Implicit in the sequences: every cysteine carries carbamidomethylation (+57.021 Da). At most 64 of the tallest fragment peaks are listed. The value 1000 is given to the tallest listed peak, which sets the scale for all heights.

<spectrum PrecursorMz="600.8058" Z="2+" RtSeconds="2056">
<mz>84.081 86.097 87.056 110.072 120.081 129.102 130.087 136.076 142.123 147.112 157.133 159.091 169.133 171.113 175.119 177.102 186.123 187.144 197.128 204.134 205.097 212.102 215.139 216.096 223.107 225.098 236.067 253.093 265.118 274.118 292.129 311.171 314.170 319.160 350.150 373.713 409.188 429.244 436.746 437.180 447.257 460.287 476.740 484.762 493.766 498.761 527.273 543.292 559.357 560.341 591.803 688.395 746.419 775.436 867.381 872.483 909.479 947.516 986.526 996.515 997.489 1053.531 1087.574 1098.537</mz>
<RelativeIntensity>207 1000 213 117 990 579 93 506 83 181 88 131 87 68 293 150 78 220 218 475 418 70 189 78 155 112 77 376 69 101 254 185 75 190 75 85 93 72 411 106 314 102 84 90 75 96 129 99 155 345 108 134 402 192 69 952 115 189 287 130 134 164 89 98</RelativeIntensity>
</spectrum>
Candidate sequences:
#1 FGSYWIKDGK - firm
Elemental formula: C58H81N13O15; Monoisotopic mass: 1199.5975 Da; Bond coverage: 9 of 9; Order not shown by the fragments: none
Peaks accounted for:
84.081	Imm-K-NH3
86.097	Imm-L/I
120.081	Imm-F
129.102	y1-H2O
130.087	y1-NH3
136.076	Imm-Y
147.112	y1
159.091	Imm-W
177.102	a2
186.123	y2-H2O
204.134	y2
205.097	b2
274.118	b3-H2O
292.129	b3
319.160	y3
350.150	internal-YW
373.713	y6(2+)
429.244	y4-H2O
437.180	b4-H2O
447.257	y4
498.761	y8(2+)
527.273	y9(2+)
543.292	internal-WIKD
560.341	y5
591.803	p-H2O(2+)
746.419	y6
909.479	y7
996.515	y8
1053.531	y9

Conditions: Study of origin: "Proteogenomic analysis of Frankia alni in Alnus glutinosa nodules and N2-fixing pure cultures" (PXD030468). Proteogenomic comparison of the nitrogen-fixing actinobacterium Frankia alni in symbiosis (Alnus glutinosa root nodules, 21 days after inoculation) with nitrogen-replete pure cultures grown on propionate and ammonium. Proteins were quantified by spectral counting to find those more or less abundant in nodules. Recorded for this sample: organism: Frankia alni; strain: ACN14a. Proteins were cut into peptides with trypsin. Spectra were acquired on Q Exactive HF.